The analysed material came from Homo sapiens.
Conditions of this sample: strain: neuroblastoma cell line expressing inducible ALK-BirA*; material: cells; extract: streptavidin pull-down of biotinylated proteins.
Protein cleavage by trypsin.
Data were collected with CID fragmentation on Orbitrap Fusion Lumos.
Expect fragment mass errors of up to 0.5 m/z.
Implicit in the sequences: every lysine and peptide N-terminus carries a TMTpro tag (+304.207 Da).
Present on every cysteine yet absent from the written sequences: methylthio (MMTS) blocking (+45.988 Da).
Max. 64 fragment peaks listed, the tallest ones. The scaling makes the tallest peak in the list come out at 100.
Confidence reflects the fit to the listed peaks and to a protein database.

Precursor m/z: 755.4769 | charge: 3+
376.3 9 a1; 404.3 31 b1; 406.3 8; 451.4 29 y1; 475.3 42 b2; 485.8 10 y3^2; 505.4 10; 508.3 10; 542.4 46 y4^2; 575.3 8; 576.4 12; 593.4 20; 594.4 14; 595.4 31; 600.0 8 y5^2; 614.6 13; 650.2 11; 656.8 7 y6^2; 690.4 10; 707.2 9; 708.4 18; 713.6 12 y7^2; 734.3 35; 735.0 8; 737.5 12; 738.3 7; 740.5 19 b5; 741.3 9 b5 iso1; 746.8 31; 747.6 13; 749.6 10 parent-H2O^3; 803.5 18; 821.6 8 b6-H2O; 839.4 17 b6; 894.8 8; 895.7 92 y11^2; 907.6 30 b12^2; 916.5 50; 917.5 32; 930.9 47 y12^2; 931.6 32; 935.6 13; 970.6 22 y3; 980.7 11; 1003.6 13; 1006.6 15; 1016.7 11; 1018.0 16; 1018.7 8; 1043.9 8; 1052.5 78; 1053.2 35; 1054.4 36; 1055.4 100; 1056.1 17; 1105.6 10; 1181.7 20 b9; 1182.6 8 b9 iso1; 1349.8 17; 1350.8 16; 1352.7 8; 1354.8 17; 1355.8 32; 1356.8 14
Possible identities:
- VAPPAVLNDISKK (prob. 0.99)
Modified residues: only the fixed ones | Calculated monoisotopic mass: 2263.4085 Da | Error: +0.1 ppm | Backbone bonds with an ion: 9 of 12 | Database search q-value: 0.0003 | Stretches of unproven order: P3-A5, S11-K12